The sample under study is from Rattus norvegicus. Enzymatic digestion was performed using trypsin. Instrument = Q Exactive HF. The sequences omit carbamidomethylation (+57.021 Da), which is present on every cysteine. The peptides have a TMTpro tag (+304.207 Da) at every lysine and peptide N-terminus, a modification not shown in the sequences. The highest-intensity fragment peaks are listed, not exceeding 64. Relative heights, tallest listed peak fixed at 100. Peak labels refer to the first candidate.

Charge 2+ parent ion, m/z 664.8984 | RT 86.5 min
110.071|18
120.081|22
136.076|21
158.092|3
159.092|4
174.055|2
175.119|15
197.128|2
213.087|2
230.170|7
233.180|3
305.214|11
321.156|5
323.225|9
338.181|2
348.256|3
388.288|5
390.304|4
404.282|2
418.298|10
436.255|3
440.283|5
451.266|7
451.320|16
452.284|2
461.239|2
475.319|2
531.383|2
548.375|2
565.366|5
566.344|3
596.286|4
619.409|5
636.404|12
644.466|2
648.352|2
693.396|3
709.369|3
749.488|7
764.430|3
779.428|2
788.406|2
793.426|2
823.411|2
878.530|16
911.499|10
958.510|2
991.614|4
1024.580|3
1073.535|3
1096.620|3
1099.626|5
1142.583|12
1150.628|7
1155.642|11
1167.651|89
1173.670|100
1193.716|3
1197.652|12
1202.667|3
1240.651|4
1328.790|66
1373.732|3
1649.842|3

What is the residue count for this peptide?
Number of residues: 8.

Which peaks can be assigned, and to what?
175.119: y1 +R; 338.181: y2 +Y; 451.266: y3 +I; 693.396: y5 +IE; 764.430: y6 +A; 911.499: y7 +F; 418.298: b1 +L; 565.366: b2 +F; 636.404: b3 +A; 749.488: b4 +I; 878.530: b5 +E; 991.614: b6 +I; 158.092: y1-NH3; 321.156: y2-NH3; 390.304: a1; 1328.790: prec; 461.239: internal-FAIE; 120.081: immonium F; 136.076: immonium Y; 305.214: intact tag

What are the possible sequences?
LFAIEIYR - 99%

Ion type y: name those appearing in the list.
y1, y2, y3, y5, y6 and y7.

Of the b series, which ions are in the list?
b1, b2, b3, b4, b5 and b6.

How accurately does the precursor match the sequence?
The m/z should be 664.8985 in theory, so the error is -0.2 ppm.